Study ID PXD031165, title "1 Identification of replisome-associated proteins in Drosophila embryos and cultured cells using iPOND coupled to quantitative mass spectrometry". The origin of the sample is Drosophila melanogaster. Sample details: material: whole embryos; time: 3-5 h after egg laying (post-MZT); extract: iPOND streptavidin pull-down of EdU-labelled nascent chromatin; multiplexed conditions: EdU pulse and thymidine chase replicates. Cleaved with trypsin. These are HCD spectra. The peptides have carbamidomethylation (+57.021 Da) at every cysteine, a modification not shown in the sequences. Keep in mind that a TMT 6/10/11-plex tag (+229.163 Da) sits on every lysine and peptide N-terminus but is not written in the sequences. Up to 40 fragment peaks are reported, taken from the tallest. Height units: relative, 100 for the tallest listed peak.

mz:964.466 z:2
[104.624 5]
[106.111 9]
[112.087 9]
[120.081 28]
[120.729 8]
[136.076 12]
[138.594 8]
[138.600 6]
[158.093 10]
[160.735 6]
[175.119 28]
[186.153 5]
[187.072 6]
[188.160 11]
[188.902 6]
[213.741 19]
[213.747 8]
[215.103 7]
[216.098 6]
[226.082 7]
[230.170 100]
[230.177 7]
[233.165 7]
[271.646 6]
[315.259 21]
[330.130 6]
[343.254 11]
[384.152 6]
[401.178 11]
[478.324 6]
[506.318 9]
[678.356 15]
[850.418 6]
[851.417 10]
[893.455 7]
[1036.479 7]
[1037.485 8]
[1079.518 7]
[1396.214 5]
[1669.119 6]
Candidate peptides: {"IYNDDADVDFINER": "very likely"}
Elemental formula: C81[13C]4H127N20[15N]O30
Share of listed intensity explained: 62%
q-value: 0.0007
Order taken from the database: N3-D5, A6-D7, V8-D9, F10-E13
Peak assignments: 112.087 imm(R-NH3), 120.081 imm(F), 136.076 imm(Y), 158.093 y1-NH3, 175.119 y1, 230.170 cleaved tag, 315.259 a1, 330.130 internal DVD, 343.254 b1, 401.178 y3-NH3, 478.324 a2, 506.318 b2, 678.356 y5, 850.418 b5, 1036.479 b7, 1037.485 b7 M+1